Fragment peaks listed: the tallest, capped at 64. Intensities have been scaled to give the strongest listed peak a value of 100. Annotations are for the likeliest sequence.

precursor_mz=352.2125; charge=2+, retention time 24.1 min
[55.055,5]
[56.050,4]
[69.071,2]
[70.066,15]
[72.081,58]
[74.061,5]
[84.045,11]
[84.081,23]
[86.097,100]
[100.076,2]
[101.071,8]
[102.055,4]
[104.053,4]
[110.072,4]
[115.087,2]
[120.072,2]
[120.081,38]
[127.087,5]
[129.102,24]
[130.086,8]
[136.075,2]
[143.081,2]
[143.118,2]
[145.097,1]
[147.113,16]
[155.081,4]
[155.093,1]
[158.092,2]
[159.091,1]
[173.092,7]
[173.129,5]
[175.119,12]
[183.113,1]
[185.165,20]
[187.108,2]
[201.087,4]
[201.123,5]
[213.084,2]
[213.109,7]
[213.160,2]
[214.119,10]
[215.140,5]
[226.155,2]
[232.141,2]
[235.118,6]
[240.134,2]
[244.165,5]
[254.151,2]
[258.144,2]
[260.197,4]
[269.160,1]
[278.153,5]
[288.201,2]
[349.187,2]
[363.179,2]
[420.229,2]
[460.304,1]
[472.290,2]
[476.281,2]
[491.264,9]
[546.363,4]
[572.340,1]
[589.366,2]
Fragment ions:
72.081,immonium V
84.081,immonium K-NH3
86.097,immonium L/I
104.053,immonium M
115.087,int AA-CO
129.102,y1-H2O
130.086,y1-NH3
143.081,int AA
147.113,y1
185.165,a2
213.160,b2
214.119,int AAA
278.153,y2
349.187,y3
420.229,y4
491.264,y5
Best match: VIAAAMK - good
PTMs: none
Chemical formula: C31H58N8O8S
Calculated monoisotopic mass: 702.4098 Da
Explained intensity: 57%
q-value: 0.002
Protein's organism: Dreissena polymorpha
Residues whose order the peaks leave open: V1-I2

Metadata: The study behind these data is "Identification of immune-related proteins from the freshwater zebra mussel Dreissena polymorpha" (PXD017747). Sampled organism(s): Dreissena polymorpha. The digestion used trypsin. What were the spectra measured on? Q Exactive HF.